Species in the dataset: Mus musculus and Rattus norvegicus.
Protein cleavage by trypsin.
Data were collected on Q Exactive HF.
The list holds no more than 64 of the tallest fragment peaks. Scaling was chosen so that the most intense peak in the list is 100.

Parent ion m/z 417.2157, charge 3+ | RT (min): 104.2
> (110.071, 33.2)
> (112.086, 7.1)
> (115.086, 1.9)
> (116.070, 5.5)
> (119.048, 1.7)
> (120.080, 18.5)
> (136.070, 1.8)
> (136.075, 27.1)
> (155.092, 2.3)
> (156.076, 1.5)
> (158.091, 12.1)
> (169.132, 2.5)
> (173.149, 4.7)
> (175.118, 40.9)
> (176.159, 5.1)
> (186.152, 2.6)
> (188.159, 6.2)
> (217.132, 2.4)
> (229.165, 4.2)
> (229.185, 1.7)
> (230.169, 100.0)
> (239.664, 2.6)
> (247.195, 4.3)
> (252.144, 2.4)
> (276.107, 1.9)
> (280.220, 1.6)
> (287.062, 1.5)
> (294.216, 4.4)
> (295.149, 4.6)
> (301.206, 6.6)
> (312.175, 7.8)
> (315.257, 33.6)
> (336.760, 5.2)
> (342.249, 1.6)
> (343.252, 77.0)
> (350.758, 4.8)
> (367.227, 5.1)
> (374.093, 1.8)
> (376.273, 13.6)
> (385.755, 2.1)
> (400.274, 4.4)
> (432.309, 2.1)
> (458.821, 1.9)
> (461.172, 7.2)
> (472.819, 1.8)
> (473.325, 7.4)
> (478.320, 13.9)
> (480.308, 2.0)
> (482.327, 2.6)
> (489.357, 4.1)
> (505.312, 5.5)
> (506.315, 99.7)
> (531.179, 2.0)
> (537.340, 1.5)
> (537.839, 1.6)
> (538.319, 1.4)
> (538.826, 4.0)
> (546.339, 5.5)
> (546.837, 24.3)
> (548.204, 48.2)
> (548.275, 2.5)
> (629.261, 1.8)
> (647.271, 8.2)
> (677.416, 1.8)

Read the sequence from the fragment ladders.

Charge 3+ and m/z 417.2157 put the neutral mass of the precursor at 1248.625 Da.

y fragments, read from the C-terminus, starting with one water and one proton (19.018):
y1 175.118: +156.100 = R
y2 312.175: +137.057 = H
y3 461.172: +148.997 = C(+45.99)
y4 548.204: +87.032 = S
y5 647.271: +99.067 = V
Gap between the last y ion and the whole peptide (MH+): 602.36 = residues left unassigned

Reading the b ions from the N-terminus, with a proton (1.007) as the start:
b1 343.252: +342.245 = L/I with the terminal +229.16
b2 506.315: +163.063 = Y

Between the cleavages of b 506.315 and y 647.271, by the precursor mass: 97.05 = P

Peptide match [TMT6plex]-LYPVSC[Methylthio]HR; calc. mass 1248.631 Da. The steps do not tell L from I, so the letters chosen there are not shown by the ladders.

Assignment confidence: firm
Peak assignments:
* 230.169 = intact tag
* 506.315 = b2
* 343.252 = b1
* 548.204 = y4
* 175.118 = y1
* 315.257 = a1
* 110.071 = immonium H
* 136.075 = immonium Y
* 478.320 = a2
* 158.091 = y1-NH3
* 647.271 = y5
* 312.175 = y2
* 461.172 = y3
* 112.086 = immonium R-NH3
* 295.149 = y2-NH3
* 531.179 = y4-NH3
* 374.093 = int. SC[Methylthio]H
* 629.261 = y5-H2O
* 287.062 = int. C[Methylthio]H